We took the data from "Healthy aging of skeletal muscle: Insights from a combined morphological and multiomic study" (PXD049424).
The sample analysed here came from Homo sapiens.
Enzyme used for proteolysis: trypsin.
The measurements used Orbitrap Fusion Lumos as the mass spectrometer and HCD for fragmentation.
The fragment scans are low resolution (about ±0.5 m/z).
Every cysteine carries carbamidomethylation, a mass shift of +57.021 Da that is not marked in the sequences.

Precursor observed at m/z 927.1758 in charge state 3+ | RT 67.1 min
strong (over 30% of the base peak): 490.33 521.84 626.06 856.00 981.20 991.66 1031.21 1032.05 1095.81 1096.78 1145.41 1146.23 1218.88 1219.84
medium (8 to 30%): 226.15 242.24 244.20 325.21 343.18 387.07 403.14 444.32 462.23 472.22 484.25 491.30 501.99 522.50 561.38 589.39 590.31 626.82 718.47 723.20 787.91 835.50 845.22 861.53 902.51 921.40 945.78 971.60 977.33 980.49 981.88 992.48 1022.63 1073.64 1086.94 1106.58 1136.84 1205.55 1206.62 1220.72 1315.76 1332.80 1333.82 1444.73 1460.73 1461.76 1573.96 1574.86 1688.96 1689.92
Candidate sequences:
* VDKFVETASIDIQ[Deamidated]IIDRPGPPQIVK (favoured)
* VDKFVETASIDIQIIDRPGPPQIVK selected as M+1 (outside chance)
Either deamidation, or the instrument picked a heavier isotope.
Fragment matches, assuming the first:
- y(4)++, 244.20
- b(3)-H2O, 325.21
- b(3), 343.18
- b(4)-H2O, 472.22
- b(4), 490.33
- b(4) M+1, 491.30
- a(5), 561.38
- b(5), 589.39
- b(6), 718.47
- y(14)++, 787.91
- y(8), 835.50
- y(23)+++, 856.00
- y(16)++, 902.51
- precursor-H2O+++, 921.40
- y(17)++, 945.78
- y(18)++, 981.20
- y(9), 991.66
- y(9) M+1, 992.48
- y(19)-H2O++, 1022.63
- y(19)++, 1032.05
- b(10)-NH3, 1073.64
- y(20)++, 1095.81
- y(10), 1106.58
- y(21)-H2O++, 1136.84
- y(21)++, 1145.41
- b(11), 1205.55
- y(22)++, 1218.88
- y(11), 1219.84
- y(11) M+1, 1220.72
- y(12), 1332.80
- y(12) M+1, 1333.82
- y(13), 1461.76